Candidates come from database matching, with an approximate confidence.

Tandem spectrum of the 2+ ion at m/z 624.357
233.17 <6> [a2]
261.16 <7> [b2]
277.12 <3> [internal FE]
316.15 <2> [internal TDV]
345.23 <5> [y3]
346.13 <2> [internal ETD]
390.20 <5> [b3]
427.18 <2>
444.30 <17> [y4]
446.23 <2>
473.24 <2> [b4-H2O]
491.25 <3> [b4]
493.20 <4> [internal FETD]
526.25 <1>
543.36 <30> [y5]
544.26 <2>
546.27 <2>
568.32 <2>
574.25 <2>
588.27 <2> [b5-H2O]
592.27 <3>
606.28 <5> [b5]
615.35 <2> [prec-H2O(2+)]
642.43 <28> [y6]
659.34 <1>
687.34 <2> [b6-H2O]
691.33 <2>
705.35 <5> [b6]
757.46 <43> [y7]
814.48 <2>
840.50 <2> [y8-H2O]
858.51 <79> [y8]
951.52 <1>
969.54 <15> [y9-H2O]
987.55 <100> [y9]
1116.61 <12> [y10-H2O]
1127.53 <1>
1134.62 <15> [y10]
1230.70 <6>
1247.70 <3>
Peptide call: LFETDVVVAVR
Confidence: 0.99
Other contenders: none in contention
Chemical formula: C57H94N14O17
Intensity explained: 92%
Cleavages seen: 8 of 10
Precursor neutral mass: 1246.699 Da
Order not shown by the fragments: A9-R11

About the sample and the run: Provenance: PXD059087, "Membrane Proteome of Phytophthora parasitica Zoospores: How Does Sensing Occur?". The biological source of the sample is Phytophthora nicotianae. The sample: material: zoospore flagella membrane fraction; time: zoospore stage; medium: V8 liquid medium, then 2% water agar for 7 days, zoospores released in water; extract: membrane-enriched (Mem-PER), SDS-PAGE gel band in-gel tryptic digest. The digestion used trypsin. Instrument for these spectra: timsTOF Pro.